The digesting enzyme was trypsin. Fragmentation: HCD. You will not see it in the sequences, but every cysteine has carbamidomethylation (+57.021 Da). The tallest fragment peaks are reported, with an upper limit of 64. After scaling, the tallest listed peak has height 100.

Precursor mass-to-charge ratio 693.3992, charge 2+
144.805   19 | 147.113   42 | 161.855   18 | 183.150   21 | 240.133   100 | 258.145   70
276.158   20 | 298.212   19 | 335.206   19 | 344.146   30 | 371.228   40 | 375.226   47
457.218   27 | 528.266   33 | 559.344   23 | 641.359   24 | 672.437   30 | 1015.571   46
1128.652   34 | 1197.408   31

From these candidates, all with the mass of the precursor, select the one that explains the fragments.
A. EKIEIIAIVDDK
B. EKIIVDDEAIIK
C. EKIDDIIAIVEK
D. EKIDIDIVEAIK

Final answer: C, EKIDDIIAIVEK.

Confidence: firm, 99%
Peak assignments: y1 +K (147.113) | y2 +E (276.158) | y3 +V (375.226) | y5 +AI (559.344) | y6 +I (672.437) | y9 +DDI (1015.571) | y10 +I (1128.652) | b2 +EK (258.145) | b3 +I (371.228) | b2-H2O (240.133) | internal IIA (298.212) | internal IDD (344.146)